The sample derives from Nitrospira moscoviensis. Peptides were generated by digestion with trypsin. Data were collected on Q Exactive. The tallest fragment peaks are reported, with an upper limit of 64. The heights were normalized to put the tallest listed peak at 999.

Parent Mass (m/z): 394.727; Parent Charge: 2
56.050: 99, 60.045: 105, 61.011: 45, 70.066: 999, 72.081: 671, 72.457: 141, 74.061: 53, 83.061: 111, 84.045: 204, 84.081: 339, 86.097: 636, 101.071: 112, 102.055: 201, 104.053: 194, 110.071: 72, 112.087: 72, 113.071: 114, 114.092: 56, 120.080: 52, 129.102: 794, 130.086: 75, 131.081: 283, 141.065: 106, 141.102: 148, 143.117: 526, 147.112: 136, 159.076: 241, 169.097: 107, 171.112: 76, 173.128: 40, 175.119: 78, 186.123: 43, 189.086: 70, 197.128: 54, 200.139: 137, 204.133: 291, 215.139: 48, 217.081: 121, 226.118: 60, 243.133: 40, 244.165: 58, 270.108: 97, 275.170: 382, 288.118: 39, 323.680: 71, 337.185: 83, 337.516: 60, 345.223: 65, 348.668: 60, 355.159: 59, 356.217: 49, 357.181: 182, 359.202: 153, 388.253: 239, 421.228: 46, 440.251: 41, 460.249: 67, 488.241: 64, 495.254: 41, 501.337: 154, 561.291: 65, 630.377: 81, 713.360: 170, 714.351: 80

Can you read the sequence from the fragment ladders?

For precursor m/z 394.727 and charge 2+: neutral mass 787.439 Da.

Starting from water plus a proton (19.018), the y series reads from the C-terminus:
y1 147.112: +128.094 = K
y2 204.133: +57.021 = G
y3 275.170: +71.037 = A
y4 388.253: +113.083 = L/I
y5 501.337: +113.084 = L/I
y6 630.377: +129.040 = E
From the final y ion to the full peptide (MH+): 158.07 = perhaps A + S, or G + T (order unknown)

b ladder (N-terminus first), start = proton (1.007):
b2 159.076: +158.069 = perhaps A + S, or G + T (order unknown)
b3 288.118: +129.042 = E

Putting the steps together: {158.069}ELLAGK. This is not a full sequence. L stands for leucine or isoleucine, which have the same mass.

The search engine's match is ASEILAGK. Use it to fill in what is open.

AS accounts for the 158.069 gap (calc. 158.069).
Calculated mass 787.444 Da; observed 787.439 Da.

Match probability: 0.99
Annotated peaks: 60.05 [imm(S)], 84.05 [imm(E-H2O)], 84.08 [imm(K-NH3)], 86.10 [imm(L/I)], 102.06 [imm(E)], 129.10 [y1-H2O], 130.09 [y1-NH3], 131.08 [a2], 141.07 [b2-H2O], 147.11 [y1], 159.08 [b2], 186.12 [y2-H2O], 204.13 [y2], 270.11 [b3-H2O], 275.17 [y3], 288.12 [b3], 356.22 [internal EIL], 388.25 [y4], 501.34 [y5], 630.38 [y6]